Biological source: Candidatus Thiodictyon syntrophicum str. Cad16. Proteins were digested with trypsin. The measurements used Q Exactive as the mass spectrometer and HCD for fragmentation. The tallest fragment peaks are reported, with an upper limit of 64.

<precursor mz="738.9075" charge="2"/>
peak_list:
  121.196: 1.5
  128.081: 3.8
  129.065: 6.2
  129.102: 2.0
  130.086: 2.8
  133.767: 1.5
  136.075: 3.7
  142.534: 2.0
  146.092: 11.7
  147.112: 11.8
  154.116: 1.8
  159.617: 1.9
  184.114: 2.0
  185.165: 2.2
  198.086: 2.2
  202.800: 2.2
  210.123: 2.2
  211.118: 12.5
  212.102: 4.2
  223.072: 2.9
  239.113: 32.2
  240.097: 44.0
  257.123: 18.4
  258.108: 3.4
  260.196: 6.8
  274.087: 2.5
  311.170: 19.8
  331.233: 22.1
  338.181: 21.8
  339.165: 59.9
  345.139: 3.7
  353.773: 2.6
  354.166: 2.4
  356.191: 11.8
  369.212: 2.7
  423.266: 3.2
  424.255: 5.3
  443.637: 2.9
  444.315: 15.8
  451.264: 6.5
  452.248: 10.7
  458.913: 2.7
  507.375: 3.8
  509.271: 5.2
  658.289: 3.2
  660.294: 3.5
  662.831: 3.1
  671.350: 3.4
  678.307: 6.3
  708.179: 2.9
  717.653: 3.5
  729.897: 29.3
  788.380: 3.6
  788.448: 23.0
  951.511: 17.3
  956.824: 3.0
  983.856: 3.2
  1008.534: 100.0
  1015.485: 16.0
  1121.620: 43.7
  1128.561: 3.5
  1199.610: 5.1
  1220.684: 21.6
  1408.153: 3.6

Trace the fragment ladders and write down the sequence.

The precursor's neutral mass is 1475.800 Da, given m/z 738.9075 and charge 2+.

Reading the y ions from the C-terminus, with water plus a proton (19.018) as the start:
y1 147.112: +128.094 = K
y2 260.196: +113.084 = L/I
y3 331.233: +71.037 = A
y4 444.315: +113.082 = L/I
y(n) 788.448: +344.133 = a gap of unknown composition
y(n) 951.511: +163.063 = Y
y(n) 1008.534: +57.023 = G
y(n) 1121.620: +113.086 = L/I
y(n) 1220.684: +99.064 = V
Gap between the last y ion and the whole peptide (MH+): 256.12 = possibly Q + Q

From a start of one proton (1.007), the b ions read from the N-terminal end:
b2 257.123: +256.116 = possibly Q + Q
b3 356.191: +99.068 = V

These steps get as far as <256.116>VLGY<344.133>LALK, leaving the gaps open. Each L may be isoleucine.

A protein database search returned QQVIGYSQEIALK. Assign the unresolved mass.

QQ accounts for the 256.116 gap (calc. 256.117).
SQE accounts for the 344.133 gap (calc. 344.133).
Calculated mass 1475.798 Da; observed 1475.800 Da.

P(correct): 0.99
Fragment matches:
129.10,y1-H2O+
130.09,y1-NH3+
136.08,immonium Y
147.11,y1+
239.11,b2-H2O+
240.10,b2-NH3+
257.12,b2+
258.11,int(QE)
260.20,y2+
331.23,y3+
338.18,b3-H2O+
339.17,b3-NH3+
345.14,int(SQE)
356.19,b3+
444.32,y4+
451.26,b4-H2O+
452.25,b4-NH3+
509.27,b5-NH3+
671.35,b6-H2O+
729.90,parent-H2O++
788.45,y7+
951.51,y8+
1008.53,y9+
1015.49,b9-H2O+
1121.62,y10+
1128.56,b10-H2O+
1199.61,b11-H2O+
1220.68,y11+